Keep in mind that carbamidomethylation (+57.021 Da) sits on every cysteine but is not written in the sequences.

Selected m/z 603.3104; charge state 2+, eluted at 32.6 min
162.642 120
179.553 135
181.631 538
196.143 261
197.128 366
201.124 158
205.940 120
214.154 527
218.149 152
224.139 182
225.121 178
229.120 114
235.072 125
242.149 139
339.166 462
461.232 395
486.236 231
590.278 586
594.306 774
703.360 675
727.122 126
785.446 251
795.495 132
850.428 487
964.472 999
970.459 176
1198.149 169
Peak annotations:
* 201.124 = y2-NH3
* 214.154 = a2
* 218.149 = y2
* 224.139 = b2-H2O
* 225.121 = b2-NH3
* 242.149 = b2
* 339.166 = b3-NH3
* 461.232 = y4
* 486.236 = b4-NH3
* 590.278 = y5
* 594.306 = p-H2O++
* 703.360 = y6
* 850.428 = y7
* 964.472 = y8
* 970.459 = b8-H2O
What it could be:
  QINFLENEAK, 99%
Calculated monoisotopic mass: 1204.6088 Da | Share of listed intensity explained: 71% | Backbone bonds with an ion: 6 of 9 | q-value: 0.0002 | Protein match: Uncharacterized protein YMR160W (YMR160W, Q03823) | Position in protein: 118-127 | Organism: Saccharomyces cerevisiae | Observed mass: 1204.606 Da | Order not shown by the fragments: Q1-I2, N7-E8, A9-K10

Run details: The sample material stems from Saccharomyces cerevisiae. Sample conditions: strain: BY4741; material: isolated vacuoles; genotype: wild type; time: stationary phase. The proteins had been digested by trypsin. Instrument: Orbitrap Eclipse, HCD.